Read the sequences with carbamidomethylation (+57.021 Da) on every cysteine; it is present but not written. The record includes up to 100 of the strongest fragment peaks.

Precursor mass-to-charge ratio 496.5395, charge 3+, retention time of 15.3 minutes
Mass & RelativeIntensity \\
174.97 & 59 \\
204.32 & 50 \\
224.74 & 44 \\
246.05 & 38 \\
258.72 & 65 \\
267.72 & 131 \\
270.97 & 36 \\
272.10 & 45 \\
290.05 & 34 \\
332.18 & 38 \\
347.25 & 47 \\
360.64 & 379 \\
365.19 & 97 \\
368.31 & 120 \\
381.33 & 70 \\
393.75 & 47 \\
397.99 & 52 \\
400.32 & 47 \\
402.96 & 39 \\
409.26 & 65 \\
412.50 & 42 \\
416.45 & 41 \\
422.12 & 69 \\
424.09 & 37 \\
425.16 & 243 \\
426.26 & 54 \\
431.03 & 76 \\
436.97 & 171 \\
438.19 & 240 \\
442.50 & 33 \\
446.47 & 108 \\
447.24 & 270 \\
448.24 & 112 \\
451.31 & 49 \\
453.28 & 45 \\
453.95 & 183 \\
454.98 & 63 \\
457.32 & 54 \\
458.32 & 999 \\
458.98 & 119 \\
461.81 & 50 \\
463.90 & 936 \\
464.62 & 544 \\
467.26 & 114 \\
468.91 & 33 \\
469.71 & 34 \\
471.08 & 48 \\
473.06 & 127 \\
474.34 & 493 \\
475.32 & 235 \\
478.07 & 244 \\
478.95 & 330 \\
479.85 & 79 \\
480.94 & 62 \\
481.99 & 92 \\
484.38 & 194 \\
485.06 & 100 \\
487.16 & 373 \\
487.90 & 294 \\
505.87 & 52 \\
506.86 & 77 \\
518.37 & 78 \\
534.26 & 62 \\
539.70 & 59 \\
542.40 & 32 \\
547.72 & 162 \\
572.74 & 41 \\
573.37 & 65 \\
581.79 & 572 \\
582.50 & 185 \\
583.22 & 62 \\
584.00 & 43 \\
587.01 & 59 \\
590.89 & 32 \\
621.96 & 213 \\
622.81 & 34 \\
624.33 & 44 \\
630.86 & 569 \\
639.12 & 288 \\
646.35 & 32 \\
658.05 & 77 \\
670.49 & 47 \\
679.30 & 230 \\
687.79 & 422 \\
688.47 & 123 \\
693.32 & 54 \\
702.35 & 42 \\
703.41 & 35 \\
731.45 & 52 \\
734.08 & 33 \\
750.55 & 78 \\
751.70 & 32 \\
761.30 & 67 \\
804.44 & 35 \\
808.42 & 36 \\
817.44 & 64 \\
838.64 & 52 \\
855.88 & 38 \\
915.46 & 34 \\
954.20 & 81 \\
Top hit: LNS(+79.97)DEEGESSGKR
Probability: 98%
Mods: phosphorylation on S3 | Chemical formula: C54H91N18O29P | Monoisotopic mass: 1486.5937 Da | Cleavages seen: 7 of 12 | Protein's organism: Mus musculus | Stretches of unproven order: D4-E5, G7-E8, S10-R13
Fragment ions:
447.24 → y4
534.26 → y5
267.72 → y5^2+
360.64 → y7^2+
425.16 → y8^2+
547.72 → y10^2+
365.19 → y10^3+
630.86 → y11^2+
687.79 → y12^2+
458.98 → y12^3+
639.12 → b5
954.20 → b8
478.07 → b8^2+
581.79 → y11-H3PO4^2+
463.90 → precursor-H3PO4^3+
448.24 → y4 isotope

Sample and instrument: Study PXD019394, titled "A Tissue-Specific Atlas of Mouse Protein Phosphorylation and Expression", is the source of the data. The origin of the sample is Mus musculus. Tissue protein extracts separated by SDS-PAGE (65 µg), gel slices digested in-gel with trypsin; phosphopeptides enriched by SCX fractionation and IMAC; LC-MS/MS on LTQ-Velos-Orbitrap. Sample conditions: run type: fraction series; material: testis; extract: phosphopeptides, SCX-IMAC enrichment; fraction: 9. Digest: trypsin. Fragmentation | CID. Fragment m/z values are accurate only to about 0.5.